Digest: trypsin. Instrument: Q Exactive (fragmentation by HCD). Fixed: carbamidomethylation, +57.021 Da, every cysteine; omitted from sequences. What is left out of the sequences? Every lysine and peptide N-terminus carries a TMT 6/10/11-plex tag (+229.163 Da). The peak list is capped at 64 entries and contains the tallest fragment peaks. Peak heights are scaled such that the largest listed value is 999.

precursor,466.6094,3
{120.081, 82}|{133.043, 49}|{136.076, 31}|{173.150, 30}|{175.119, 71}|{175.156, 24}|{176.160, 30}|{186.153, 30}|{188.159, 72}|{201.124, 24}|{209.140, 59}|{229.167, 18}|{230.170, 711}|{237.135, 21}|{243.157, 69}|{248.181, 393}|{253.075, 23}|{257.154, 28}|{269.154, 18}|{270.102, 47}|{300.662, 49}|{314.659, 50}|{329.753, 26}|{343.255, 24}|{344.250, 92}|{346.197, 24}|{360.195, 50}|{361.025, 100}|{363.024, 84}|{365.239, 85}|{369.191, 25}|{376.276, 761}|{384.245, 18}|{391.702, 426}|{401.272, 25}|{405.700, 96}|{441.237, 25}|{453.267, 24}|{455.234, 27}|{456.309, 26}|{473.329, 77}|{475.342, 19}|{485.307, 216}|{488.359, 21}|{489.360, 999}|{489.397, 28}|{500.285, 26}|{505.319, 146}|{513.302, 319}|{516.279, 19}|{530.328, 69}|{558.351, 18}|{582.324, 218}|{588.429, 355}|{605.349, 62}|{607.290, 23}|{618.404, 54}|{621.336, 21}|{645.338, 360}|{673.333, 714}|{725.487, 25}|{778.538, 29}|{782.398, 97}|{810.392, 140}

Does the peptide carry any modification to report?
No.

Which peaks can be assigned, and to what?
mz,ion
376.276,y1
489.360,y2
588.429,y3
725.487,y4
513.302,b2
673.333,b3
810.392,b4
405.700,b4^2
455.234,b5^2
485.307,a2
645.338,a3
782.398,a4
209.140,internal-HV-CO
237.135,internal-HV
133.043,Imm-C(cam)
230.170,intact tag

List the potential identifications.
1. PWCHVLK (0.98)

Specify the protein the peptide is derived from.
Tissue-type plasminogen activator (PLAT, P00750), residues 276 to 282.

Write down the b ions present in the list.
b2, b3, b4 and b5.